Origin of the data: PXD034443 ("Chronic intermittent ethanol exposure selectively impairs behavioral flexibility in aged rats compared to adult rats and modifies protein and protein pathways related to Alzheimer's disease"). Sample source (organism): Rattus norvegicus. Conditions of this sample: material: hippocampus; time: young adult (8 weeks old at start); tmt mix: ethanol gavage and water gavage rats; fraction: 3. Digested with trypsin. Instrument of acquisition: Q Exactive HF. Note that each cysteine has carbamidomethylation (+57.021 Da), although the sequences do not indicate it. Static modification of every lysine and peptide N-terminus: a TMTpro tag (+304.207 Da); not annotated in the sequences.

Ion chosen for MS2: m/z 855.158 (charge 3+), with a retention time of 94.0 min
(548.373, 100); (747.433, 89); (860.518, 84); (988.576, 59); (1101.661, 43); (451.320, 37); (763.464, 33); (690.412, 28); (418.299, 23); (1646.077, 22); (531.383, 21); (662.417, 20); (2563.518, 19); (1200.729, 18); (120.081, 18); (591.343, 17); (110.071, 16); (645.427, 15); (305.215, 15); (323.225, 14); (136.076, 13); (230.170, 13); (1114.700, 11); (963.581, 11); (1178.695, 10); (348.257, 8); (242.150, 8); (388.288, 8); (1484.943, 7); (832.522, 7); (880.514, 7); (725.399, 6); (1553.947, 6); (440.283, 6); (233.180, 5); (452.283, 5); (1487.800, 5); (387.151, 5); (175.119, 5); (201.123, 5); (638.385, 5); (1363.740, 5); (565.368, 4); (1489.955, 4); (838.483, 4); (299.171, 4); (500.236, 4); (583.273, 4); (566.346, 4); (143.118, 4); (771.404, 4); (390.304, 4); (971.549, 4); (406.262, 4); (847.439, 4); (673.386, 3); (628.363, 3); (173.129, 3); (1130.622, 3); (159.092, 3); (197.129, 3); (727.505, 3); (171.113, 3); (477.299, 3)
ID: TANVGIQIVGDDLTVTNPK - 99%
Chemical formula: C100[13C]14H193N25[15N]4O36
Calculated monoisotopic mass: 2562.4514 Da
Intensity explained: 66%
Cleavages seen: 15 of 18
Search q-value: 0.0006
Protein match: Gamma-enolase (Eno2, P07323)
Position in protein: 308-326
Taxon: Rattus norvegicus
Neutral mass: 2562.452 Da
Peptide ends: one end was not made by the enzyme
Residues the ladder does not order: G10-D12, T14-V15
Fragment annotation:
- y1, 451.320
- y2, 548.373
- y3, 662.417
- y4, 763.464
- y6, 963.581
- y10, 1363.740
- b1, 406.262
- b2, 477.299
- b3, 591.343
- b4, 690.412
- b5, 747.433
- b6, 860.518
- b7, 988.576
- b8, 1101.661
- b9, 1200.729
- b12, 1487.800
- b4-NH3, 673.386
- b7-NH3, 971.549
- a6, 832.522
- internal GI-CO, 143.118
- internal GI, 171.113
- internal TV-CO, 173.129
- internal TV, 201.123
- internal IQ, 242.150
- internal GIQ, 299.171
- internal VGDD, 387.151
- tag ion, 305.215